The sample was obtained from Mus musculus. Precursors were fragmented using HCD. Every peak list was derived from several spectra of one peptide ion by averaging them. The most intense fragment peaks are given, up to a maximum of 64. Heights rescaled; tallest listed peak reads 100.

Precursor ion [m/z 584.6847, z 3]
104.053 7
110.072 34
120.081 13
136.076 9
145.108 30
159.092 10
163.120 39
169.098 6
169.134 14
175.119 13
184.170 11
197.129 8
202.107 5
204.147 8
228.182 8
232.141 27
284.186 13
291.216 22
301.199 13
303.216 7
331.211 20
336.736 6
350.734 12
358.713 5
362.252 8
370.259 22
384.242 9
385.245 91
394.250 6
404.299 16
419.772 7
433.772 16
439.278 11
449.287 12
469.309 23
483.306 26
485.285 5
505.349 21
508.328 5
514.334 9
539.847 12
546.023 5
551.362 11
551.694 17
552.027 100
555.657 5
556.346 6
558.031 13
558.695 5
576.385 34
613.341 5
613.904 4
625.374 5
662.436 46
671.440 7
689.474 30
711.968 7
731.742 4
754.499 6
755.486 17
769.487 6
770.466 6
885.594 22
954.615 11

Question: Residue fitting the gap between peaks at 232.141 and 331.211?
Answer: Gap of 99.070 observed, consistent with residue mass 99.068 for valine (V).

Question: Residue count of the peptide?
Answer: Number of residues: 12.

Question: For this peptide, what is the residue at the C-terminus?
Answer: That is leucine or isoleucine (L/I).

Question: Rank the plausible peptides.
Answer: (itraq4)-SVPK(itraq4)S(ph)PVLATK(itraq4)L (confidence 0.99)

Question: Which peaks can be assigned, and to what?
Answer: y2 at 404.299 | y3 at 505.349 | y4 at 576.385 | y5 at 689.474 | y7 at 885.594 | b1 at 232.141 | b2 at 331.211 | b4 2+ at 350.734 | y8-H3PO4 at 954.615 | y9-H3PO4 2+ at 613.904 | y10-H3PO4 2+ at 662.436 | y11-H3PO4 2+ at 711.968 | b5-H3PO4 at 769.487 | b5-H3PO4 2+ at 385.245 | b6-H3PO4 2+ at 433.772 | b7-H3PO4 2+ at 483.306 | b8-H3PO4 2+ at 539.847 | a1 at 204.147 | a2 at 303.216 | p-H3PO4 3+ at 552.027 | int. VP-CO at 169.134 | int. VP at 197.129 | int. PK(itraq4) at 370.259 | int. PVLATK(itraq4) at 754.499 | whole tag at 145.108

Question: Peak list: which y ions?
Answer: y2, y3, y4, y5 and y7.

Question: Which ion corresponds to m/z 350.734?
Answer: For m/z 350.734, the assignment is b4 2+: the first 4 residues (SVPK), charge 2+.